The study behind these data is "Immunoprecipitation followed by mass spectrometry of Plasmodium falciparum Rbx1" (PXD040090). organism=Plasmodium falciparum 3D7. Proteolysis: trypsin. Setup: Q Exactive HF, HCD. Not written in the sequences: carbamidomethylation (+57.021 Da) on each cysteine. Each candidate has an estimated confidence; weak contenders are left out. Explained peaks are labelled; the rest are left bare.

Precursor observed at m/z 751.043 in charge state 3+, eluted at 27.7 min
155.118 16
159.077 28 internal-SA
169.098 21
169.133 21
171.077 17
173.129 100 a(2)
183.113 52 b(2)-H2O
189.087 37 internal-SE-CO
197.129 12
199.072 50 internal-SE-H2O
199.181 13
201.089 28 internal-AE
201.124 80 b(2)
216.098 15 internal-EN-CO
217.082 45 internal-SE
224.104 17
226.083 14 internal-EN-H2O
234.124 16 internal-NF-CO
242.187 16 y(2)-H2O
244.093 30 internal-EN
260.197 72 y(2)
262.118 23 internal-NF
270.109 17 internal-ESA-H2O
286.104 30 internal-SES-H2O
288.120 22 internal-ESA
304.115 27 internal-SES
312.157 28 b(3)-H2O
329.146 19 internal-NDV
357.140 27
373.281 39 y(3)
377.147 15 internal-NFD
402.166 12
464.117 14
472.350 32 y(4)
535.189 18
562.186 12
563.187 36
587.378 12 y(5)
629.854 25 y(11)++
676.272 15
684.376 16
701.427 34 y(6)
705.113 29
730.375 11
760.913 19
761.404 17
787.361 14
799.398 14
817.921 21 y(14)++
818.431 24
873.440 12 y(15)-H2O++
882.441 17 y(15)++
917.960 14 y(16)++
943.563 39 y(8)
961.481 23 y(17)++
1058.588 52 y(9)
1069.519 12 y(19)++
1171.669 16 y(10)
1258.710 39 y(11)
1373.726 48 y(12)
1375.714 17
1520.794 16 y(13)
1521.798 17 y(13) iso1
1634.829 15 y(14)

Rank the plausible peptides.
LSESAENFDSLDNKNDVLLK
Certainty: 0.99
Next best: nothing close